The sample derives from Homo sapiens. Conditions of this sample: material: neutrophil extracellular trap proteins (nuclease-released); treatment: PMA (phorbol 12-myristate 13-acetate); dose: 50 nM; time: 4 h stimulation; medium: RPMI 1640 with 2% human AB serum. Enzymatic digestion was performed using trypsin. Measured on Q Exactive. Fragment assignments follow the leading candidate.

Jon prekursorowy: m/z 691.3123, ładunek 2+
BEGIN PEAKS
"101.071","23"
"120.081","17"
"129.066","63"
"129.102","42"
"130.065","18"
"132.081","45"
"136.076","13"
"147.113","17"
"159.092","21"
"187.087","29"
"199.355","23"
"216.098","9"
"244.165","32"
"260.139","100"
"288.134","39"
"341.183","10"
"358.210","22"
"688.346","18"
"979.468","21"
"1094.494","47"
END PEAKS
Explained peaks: 147.11 = y_1 +K; 244.17 = y_2 +P; 358.21 = y_3 +N; 688.35 = y_6 +C[Carbamidomethyl]AV; 979.47 = y_9 +SGF; 1094.49 = y_10 +D; 288.13 = b_2 +TW; 129.10 = y_1-H2O; 341.18 = y_3-NH3; 260.14 = a_2; 120.08 = imm F; 159.09 = imm W
Call: TWDSGFC[Carbamidomethyl]AVNPK, probability 99%
Formula: C61H88N16O19S
Calculated monoisotopic mass: 1380.6132 Da
Intensity explained: 64%
Taxon: Homo sapiens
Observed mass: 1380.610 Da
Peptide ends: one end was not made by the enzyme